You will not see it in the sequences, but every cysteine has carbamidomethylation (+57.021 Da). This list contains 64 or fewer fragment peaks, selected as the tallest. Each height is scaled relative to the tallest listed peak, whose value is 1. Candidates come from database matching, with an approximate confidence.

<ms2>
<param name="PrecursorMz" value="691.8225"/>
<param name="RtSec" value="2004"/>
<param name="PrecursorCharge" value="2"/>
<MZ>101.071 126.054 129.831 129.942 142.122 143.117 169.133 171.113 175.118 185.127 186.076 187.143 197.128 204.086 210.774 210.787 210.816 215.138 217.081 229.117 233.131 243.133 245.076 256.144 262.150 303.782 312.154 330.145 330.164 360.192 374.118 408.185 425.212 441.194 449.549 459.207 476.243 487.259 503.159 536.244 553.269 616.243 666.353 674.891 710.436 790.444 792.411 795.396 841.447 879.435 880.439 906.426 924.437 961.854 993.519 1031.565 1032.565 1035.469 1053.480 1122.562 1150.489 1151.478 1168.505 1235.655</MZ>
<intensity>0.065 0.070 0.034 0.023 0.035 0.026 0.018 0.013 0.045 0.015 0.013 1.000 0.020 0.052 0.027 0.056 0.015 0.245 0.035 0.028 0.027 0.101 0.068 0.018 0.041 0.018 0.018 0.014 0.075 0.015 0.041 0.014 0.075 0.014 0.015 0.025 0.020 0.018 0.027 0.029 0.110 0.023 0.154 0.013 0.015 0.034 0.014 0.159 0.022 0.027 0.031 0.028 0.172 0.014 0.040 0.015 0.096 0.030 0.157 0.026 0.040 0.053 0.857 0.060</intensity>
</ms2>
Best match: TIDEEELQYSR
Confidence: confident, 99%
Other contenders: none found
Mods: none
Chemical formula: C58H91N15O24
Calculated monoisotopic mass: 1381.6361 Da
Cleavages seen: 9 of 10
Precursor neutral mass: 1381.630 Da
Interpreted peaks:
imm(Q)	101.071
y1	175.118
a2	187.143
b2-18	197.128
b2	215.138
internal DE-28	217.081
internal ID	229.117
internal EL	243.133
internal DE	245.076
y2	262.150
b3-18	312.154
b3	330.164
internal DEE	374.118
y3-17	408.185
y3	425.212
b4-18	441.194
b4	459.207
internal DEEE	503.159
y4-17	536.244
y4	553.269
y5	666.353
y6	795.396
y7-18	906.426
y7	924.437
y8-18	1035.469
y8	1053.480
y9-18	1150.489
y9-17	1151.478
y9	1168.505

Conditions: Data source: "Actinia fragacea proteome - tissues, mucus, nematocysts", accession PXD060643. The sample derives from Actinia fragacea. Recorded for this sample: extract: SDT buffer protein extract, trypsin digest. Cleaved with trypsin. Instrument used: Q Exactive HF. Fragmentation used: HCD.